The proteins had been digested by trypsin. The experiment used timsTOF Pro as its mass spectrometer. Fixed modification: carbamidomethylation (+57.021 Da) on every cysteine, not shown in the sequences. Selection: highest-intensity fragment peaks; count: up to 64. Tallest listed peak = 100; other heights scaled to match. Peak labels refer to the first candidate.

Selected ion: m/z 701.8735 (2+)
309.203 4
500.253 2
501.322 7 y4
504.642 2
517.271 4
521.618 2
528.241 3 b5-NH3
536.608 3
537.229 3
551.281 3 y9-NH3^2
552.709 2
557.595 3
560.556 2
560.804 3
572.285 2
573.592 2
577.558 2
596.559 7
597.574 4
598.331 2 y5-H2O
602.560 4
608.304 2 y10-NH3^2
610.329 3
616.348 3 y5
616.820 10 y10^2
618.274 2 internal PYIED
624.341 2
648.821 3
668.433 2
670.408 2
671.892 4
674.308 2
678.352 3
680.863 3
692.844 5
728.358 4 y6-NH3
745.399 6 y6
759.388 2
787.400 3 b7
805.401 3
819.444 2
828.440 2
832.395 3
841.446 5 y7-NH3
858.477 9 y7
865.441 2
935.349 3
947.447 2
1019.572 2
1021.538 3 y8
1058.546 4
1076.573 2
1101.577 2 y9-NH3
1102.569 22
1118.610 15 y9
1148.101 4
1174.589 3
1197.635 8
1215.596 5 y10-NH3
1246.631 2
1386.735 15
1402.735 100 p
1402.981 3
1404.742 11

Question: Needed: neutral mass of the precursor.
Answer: Neutral mass = 2 × (m/z − 1.00728) = 1401.732 Da.

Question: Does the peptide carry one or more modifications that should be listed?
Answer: No modification to report.

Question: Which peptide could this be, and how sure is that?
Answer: GLNPYIEDVARR [99%]

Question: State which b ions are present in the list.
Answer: b7.